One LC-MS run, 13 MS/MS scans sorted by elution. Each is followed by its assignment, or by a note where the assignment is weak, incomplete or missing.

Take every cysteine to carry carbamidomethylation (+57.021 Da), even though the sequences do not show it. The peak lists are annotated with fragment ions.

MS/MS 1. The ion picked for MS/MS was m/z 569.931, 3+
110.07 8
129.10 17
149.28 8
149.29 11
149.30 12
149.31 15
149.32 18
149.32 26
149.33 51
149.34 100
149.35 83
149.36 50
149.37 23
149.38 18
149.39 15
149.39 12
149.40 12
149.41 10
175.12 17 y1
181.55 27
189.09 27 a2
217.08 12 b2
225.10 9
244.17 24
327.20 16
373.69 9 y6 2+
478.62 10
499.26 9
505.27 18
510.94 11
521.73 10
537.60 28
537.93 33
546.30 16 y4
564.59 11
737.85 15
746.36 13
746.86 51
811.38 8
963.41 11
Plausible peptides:
1. SEEERTTEAEKNER, 0.90
Protein: Moesin (MSN, P26038)
Neutral mass: 1706.771 Da
Stretches of unproven order: S1-E2, E3-E8, A9-E10, K11-E13

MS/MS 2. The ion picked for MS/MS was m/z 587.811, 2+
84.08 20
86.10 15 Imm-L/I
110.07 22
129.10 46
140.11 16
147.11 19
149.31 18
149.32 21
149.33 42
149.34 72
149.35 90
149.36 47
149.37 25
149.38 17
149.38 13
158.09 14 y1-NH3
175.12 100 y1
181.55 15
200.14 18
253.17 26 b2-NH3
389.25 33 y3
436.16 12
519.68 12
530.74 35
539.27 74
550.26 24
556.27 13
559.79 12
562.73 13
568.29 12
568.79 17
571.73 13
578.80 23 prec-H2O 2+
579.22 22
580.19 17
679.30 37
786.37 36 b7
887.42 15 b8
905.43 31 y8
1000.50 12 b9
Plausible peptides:
1. IRSNAEDTLR, 0.90
Protein: Plectin (PLEC, Q15149)
Neutral mass: 1173.607 Da
Stretches of unproven order: I1-R2, S3-D7

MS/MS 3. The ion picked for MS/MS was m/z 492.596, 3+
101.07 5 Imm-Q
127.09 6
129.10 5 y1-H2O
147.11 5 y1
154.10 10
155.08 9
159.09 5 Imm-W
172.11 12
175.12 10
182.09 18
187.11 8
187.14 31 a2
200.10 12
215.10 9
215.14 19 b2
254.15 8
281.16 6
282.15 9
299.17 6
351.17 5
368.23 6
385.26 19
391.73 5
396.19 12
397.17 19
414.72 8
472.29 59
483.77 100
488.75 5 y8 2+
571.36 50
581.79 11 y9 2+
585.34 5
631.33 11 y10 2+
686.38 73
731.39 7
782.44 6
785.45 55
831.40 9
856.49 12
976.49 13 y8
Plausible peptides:
1. TLVWSEKEQVEK, 0.90
Protein: Leukotriene A-4 hydrolase (LTA4H, P09960)
Neutral mass: 1474.766 Da
Stretches of unproven order: T1-L2, S5-E11

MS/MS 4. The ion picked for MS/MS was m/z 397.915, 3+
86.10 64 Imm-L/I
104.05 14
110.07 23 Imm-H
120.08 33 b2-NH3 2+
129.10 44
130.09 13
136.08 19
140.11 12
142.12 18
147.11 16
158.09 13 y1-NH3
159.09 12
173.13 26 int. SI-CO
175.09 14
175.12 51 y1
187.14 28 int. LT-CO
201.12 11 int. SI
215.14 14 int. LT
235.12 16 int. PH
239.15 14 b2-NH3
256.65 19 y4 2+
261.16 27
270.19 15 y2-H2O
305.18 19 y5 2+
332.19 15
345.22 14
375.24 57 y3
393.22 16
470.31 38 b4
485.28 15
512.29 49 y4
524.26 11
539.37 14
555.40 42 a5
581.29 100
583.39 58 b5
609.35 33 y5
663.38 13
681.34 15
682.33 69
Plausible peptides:
1. VRLTLPHSIR, 0.99
Protein: Ribosomal L1 domain-containing protein 1 (RSL1D1, O76021)
Neutral mass: 1190.723 Da
Stretches of unproven order: V1-T4, S8-I9

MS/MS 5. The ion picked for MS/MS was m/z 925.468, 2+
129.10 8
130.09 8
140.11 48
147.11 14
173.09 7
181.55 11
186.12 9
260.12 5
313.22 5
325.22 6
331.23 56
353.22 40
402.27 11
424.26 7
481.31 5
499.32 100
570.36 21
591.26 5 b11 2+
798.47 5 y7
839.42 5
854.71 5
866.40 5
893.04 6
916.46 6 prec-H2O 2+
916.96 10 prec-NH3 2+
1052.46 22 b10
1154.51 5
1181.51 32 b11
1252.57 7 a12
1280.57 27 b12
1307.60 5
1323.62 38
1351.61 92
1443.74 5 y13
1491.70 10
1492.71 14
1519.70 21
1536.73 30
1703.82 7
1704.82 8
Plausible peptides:
1. SFTAADSKDEEVKVAPR, 0.90
Protein: Solute carrier family 66 member 2 (SLC66A2, Q8N2U9)
Neutral mass: 1848.921 Da
Stretches of unproven order: S1-A4, A5-E10, K13-R17

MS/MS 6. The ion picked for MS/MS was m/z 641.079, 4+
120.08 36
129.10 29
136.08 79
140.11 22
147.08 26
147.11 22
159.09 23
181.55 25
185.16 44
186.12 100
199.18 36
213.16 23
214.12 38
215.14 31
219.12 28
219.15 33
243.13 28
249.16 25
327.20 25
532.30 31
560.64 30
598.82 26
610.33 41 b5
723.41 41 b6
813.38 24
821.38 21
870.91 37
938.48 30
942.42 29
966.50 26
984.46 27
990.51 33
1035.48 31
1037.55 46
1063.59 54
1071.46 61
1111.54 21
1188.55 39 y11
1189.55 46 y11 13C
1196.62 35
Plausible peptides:
1. VPREQIVVDLSHPGVSEDDQVSR, 0.60
Neutral mass: 2560.287 Da

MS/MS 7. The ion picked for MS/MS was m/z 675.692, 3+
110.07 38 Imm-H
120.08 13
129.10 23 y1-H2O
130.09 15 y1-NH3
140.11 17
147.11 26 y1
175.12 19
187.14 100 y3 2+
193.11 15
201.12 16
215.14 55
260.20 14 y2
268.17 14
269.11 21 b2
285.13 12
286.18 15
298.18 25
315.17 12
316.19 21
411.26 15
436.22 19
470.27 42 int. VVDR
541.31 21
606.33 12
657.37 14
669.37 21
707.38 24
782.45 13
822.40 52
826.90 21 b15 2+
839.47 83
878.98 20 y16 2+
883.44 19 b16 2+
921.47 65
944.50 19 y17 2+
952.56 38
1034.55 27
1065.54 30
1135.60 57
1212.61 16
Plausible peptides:
1. HMDLCLTVVDRAPGSLIK, 0.90
Protein: Polypeptide N-acetylgalactosaminyltransferase 2 (GALNT2, Q10471)
Neutral mass: 2024.054 Da
Stretches of unproven order: D3-S15
Probably co-isolated: TLTIVDTGIGMTK, charge 2, m/z 675.37; its peaks: b2 215.14, b3 316.19, y4 436.22, y6 606.33, y7 707.38, y8 822.40, y9 921.47, y10 1034.55, y11 1135.60

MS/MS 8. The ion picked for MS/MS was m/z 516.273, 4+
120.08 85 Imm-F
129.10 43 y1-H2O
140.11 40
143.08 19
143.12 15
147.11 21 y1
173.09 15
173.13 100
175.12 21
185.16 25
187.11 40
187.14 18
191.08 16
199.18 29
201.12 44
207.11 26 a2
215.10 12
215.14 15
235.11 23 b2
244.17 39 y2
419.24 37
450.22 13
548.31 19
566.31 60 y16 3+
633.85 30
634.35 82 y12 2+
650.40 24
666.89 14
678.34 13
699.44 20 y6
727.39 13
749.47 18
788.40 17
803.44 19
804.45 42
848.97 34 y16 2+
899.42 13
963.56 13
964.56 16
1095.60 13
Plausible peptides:
1. FSMPGFKGEGPEVDVKLPK, 0.90
Protein: Neuroblast differentiation-associated protein AHNAK (AHNAK, Q09666)
Neutral mass: 2061.063 Da
Stretches of unproven order: F1-S2, P4-K7, G8-V13, D14-L17

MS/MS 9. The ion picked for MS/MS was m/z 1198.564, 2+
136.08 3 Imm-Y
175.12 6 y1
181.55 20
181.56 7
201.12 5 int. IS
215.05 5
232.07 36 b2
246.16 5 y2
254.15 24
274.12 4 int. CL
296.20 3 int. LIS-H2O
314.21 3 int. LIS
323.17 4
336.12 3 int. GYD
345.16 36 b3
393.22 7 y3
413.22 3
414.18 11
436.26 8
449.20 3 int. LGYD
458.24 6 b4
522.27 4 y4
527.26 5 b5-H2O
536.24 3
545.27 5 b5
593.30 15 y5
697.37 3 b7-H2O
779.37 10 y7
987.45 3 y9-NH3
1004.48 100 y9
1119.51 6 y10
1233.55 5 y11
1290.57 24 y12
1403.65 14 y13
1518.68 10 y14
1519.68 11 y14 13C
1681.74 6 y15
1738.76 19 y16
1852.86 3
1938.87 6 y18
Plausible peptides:
1. ACLISLGYDIGNDPQGEAEFAR, 0.99
Protein: Alpha-actinin-1 (ACTN1, P12814)
Neutral mass: 2395.113 Da
Stretches of unproven order: A1-C2, P14-Q15, G16-E17

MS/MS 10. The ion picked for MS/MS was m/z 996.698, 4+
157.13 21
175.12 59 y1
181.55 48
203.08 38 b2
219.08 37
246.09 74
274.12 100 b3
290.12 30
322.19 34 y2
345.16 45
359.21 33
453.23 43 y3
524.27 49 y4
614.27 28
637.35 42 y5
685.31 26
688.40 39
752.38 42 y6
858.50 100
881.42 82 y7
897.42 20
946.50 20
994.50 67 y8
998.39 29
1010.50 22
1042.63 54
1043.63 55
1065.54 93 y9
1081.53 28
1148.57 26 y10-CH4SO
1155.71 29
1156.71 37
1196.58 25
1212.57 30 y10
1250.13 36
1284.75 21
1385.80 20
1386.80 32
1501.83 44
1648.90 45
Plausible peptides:
1. MAAISESNINLCGSHCGVSIGEDGPSQM[Oxidation]ALEDLAMFR, 0.45
2. M[Oxidation]AAISESNINLCGSHCGVSIGEDGPSQMALEDLAMFR, 0.45
Same sequence; the site is what is uncertain.
Protein: Transketolase (TKT, P29401)
Neutral mass: 3982.763 Da

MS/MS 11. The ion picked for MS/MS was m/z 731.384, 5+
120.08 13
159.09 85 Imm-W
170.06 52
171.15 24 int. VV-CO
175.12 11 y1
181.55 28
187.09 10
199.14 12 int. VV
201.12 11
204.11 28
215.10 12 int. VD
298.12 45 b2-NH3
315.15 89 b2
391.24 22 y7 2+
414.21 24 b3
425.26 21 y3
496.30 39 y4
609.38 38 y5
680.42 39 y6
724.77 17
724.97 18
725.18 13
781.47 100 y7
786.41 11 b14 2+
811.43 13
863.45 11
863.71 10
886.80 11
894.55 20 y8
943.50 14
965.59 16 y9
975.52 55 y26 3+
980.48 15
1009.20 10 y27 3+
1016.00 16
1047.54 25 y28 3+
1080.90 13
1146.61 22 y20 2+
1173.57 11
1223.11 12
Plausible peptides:
1. WQVVDTPGILDHPLEDRNTIEMQAITALAHLR, 0.90
Protein: GTP-binding protein 4 (GTPBP4, Q9BZE4)
Neutral mass: 3651.884 Da
Stretches of unproven order: W1-Q2, P7-H12, P13-L14, E15-Q23, H30-L31

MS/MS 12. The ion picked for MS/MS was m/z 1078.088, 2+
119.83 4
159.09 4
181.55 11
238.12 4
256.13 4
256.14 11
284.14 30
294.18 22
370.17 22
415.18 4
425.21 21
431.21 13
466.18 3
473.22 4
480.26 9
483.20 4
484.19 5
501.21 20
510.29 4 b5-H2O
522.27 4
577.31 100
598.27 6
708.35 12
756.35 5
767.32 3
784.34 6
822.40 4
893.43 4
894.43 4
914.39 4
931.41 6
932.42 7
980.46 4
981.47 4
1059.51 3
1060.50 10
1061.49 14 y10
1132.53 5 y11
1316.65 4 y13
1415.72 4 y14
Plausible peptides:
1. LSVLDLVVALAPCADEAAISK, 0.60
Neutral mass: 2154.161 Da

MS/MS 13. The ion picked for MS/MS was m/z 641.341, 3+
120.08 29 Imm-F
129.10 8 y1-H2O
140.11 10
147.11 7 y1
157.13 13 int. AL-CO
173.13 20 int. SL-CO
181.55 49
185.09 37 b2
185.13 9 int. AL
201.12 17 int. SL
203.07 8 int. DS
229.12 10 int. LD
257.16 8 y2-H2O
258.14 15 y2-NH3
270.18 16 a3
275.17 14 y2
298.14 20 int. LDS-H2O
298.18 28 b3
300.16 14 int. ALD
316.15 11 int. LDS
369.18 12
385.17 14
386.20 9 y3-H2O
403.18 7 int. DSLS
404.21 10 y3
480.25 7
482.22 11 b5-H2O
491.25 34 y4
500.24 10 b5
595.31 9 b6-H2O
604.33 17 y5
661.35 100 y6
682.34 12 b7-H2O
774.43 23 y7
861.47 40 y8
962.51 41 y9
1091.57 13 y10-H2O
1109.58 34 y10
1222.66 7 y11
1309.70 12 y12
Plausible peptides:
1. [Acetyl]-AALDSLSLFTSLGLSEQK, 0.99
Protein: Glutamine--tRNA ligase (QARS1, P47897)
Neutral mass: 1921.001 Da
Stretches of unproven order: A1-A2, D4-S5

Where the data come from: Species listed for the study: Escherichia coli and Homo sapiens. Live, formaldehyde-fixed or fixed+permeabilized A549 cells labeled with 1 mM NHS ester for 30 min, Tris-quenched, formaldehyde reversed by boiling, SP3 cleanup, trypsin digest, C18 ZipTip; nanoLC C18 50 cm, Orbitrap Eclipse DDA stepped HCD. Recorded for this sample: strain: A549; material: cells; treatment: no fixation; dose: 1 mM labeling reagent; time: 30 min labeling; medium: Ham's F-12K with 10% FBS. The digestion used trypsin. Run on Orbitrap Eclipse, fragmented with HCD.